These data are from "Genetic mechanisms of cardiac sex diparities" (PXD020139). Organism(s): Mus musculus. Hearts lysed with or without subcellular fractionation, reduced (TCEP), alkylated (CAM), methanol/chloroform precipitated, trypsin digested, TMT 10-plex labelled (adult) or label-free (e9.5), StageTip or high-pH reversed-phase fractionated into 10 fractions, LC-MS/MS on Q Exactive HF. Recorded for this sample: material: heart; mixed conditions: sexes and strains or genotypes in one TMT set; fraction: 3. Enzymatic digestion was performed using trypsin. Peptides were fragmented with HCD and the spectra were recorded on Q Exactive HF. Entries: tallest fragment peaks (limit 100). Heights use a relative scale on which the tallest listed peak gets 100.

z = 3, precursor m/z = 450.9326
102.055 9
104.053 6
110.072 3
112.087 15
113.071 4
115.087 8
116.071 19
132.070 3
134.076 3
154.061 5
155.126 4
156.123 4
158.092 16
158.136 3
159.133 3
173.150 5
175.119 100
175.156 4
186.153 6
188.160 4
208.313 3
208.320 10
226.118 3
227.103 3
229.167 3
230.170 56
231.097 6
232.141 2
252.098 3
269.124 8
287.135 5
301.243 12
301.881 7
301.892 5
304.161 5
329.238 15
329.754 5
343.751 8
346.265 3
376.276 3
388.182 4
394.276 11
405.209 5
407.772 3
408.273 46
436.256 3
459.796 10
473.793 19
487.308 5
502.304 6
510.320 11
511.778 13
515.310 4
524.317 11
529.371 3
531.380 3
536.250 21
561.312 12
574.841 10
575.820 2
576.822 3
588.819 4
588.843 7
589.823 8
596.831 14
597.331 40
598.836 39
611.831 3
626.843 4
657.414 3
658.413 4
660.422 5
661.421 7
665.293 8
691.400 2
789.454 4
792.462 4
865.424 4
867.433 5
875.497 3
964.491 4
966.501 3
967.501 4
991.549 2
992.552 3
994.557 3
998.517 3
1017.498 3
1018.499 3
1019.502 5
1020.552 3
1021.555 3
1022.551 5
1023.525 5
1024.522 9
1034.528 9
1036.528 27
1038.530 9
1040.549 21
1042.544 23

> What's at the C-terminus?
Arginine, symbol R.

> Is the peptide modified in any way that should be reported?
Yes, list a TMT 6/10/11-plex tag on the N-terminus and a TMT 6/10/11-plex tag on K2.

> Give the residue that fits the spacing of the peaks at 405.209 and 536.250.
They sit 131.041 apart, and that matches methionine (M) (residue mass 131.040).

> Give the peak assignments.
175.12	y1 +R
304.16	y2 +E
405.21	y3 +T
536.25	y4 +M
665.29	y5 +E
1022.55	y6 +K[+229.1629]
511.78	y6²⁺
329.24	b1 +[+229.1629]-V
343.75	b2²⁺ +K[+229.1629]
408.27	b3²⁺ +E
473.79	b4²⁺ +M
524.32	b5²⁺ +T
588.84	b6²⁺ +E
158.09	y1-NH3
287.14	y2-NH3
388.18	y3-NH3
515.31	b5-H2O²⁺
301.24	a1
102.06	immonium E
104.05	immonium M
112.09	immonium R-NH3
230.17	whole tag

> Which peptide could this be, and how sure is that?
[+229.1629]-VK[+229.1629]EMTER, 99%

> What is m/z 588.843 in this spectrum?
That peak, m/z 588.843, is b6²⁺: the first 6 residues (VKEMTE), charge 2+.